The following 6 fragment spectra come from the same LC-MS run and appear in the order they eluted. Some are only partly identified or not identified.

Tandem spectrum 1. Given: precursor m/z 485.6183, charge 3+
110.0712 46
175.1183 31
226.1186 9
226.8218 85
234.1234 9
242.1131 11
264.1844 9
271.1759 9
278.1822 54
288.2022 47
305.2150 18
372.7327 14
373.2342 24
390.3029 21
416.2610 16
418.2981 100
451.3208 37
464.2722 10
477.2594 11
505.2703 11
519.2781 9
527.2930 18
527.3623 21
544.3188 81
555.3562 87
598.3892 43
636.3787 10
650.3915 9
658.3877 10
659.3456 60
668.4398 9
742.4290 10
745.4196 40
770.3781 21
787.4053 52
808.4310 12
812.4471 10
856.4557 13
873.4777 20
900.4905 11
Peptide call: (tmtpro)-LHIQN(deam)QGALR
Certainty: confident, 99%
Backbone bonds with an ion: 8 of 9; Residues whose order the peaks leave open: G7-A8
What each peak is:
b1	418.2981
b2	555.3562
y5	544.3188
y6	659.3456
b2^2+	278.1822
y7	787.4053
y2	288.2022
H immonium	110.0712
y1	175.1183
a1	390.3029
a2	527.3623
y7-NH3	770.3781
y5-NH3	527.2930
cleaved tag	305.2150
y4	416.2610
y8	900.4905
y2-NH3	271.1759
b3	668.4398
y9^2+	519.2781

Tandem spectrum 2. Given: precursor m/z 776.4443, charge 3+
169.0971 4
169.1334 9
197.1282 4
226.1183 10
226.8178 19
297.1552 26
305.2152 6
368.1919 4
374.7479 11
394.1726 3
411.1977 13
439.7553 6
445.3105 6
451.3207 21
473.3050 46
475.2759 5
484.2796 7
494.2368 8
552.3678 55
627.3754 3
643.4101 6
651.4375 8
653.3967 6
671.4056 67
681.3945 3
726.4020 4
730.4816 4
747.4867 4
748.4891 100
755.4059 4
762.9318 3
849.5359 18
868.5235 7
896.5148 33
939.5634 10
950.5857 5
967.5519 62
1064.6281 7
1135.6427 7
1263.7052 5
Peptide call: (tmtpro)-PAPTPQAPAQNTTPVTK(tmtpro)
Certainty: confident, 99%
Backbone bonds with an ion: 12 of 16; Residues whose order the peaks leave open: P1-A2, P3-T4, P5-Q6, P8-A9
What each peak is:
y4	748.4891
b4	671.4056
b7	967.5519
y2	552.3678
b2	473.3050
b6	896.5148
internal PQA	297.1552
y1	451.3207
y5	849.5359
internal PAQN	411.1977
y4^2+	374.7479
internal PQ	226.1183
a7	939.5634
internal PV-CO	169.1334
y3	651.4375
y7	1064.6281
a6	868.5235
b9	1135.6427
a4	643.4101
b4-H2O	653.3967
cleaved tag	305.2152
a2	445.3105
y6	950.5857
b10	1263.7052
internal PV	197.1282
internal AP	169.0971
y4-H2O	730.4816
internal QAPA	368.1919

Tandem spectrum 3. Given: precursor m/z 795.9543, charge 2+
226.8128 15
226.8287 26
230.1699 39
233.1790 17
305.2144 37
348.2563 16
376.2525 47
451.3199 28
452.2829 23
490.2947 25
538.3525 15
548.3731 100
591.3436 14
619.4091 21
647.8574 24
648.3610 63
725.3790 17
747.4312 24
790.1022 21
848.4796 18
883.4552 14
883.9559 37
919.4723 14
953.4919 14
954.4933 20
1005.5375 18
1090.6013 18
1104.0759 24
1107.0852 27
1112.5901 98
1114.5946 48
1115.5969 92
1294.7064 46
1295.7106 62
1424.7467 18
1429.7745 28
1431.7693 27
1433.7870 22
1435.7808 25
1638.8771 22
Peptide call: (tmtpro)-FIESGDVSK(tmtpro) at M+1
Certainty: possible, 45%
What each peak is:
cleaved tag	305.2144
y1	451.3199
b1	452.2829
y3-H2O	619.4091
b6 isotope	954.4933
y2	538.3525
b6	953.4919

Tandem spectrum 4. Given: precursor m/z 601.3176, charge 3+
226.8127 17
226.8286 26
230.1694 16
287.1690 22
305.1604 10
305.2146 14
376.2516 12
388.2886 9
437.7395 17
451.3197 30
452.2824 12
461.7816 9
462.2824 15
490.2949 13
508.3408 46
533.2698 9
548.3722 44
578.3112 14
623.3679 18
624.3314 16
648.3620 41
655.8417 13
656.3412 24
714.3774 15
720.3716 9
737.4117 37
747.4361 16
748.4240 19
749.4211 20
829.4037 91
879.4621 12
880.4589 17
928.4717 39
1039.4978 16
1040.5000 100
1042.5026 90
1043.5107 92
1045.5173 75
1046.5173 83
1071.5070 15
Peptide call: (tmtpro)-FFDDVHNN(deam)GK(tmtpro)
Certainty: confident, 99%
Backbone bonds with an ion: 8 of 9; Residues whose order the peaks leave open: F2-D3
What each peak is:
b4	829.4037
y2	508.3408
b5	928.4717
y4	737.4117
y1	451.3197
y3	623.3679
y5^2+	437.7395
b3	714.3774
cleaved tag	305.2146
b1	452.2824
b6^2+	533.2698

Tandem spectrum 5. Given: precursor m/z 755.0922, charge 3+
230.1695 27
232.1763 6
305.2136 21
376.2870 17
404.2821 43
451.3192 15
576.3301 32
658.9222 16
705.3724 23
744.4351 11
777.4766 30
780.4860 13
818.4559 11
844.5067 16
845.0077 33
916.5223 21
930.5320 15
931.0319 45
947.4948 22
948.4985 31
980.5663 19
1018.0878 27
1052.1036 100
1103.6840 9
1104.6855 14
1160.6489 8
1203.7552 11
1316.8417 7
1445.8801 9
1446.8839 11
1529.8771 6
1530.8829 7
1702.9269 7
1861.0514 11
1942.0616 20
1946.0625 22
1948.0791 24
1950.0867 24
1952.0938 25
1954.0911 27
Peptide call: (tmtpro)-VTRDNQ(deam)IVTLTASRDLR
Certainty: unlikely, 25%
Other possibilities: (tmtpro)-VTRDN(deam)QIVTLTASRDLR - unlikely, 20%
What each peak is (top candidate):
b14^2+	931.0319
b1	404.2821
cleaved tag	305.2136
a1	376.2870
b14	1861.0514
y7	818.4559
b11-NH3 isotope	1530.8829
b11-NH3	1529.8771

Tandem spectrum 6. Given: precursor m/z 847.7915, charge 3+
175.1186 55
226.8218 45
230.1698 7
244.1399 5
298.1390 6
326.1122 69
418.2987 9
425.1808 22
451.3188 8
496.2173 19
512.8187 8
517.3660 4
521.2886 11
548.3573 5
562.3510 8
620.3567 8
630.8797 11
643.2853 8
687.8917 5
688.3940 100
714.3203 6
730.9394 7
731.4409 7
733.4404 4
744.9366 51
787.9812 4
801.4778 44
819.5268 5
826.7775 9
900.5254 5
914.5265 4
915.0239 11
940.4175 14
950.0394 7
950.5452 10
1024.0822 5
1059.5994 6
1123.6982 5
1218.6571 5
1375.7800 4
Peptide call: (tmtpro)-K(tmtpro)GETVHDILPEAFAVC(triox)R
Certainty: probable, 90%
Backbone bonds with an ion: 12 of 16; Residues whose order the peaks leave open: K1-T4, P10-E11
What each peak is:
b7^2+	688.3940
y2	326.1122
y1	175.1186
b8^2+	744.9366
b9^2+	801.4778
y3	425.1808
y4	496.2173
y8	940.4175
b6^2+	630.8797
b12^2+ isotope	950.5452
b5^2+	562.3510
y5	643.2853
b4^2+	512.8187
b12^2+	950.0394
internal PEA	298.1390
y6	714.3203
b5	1123.6982
b11^2+	914.5265
b7	1375.7800

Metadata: Peptides were produced with trypsin as the protease. Tandem mass spectra were obtained on Orbitrap Fusion Lumos.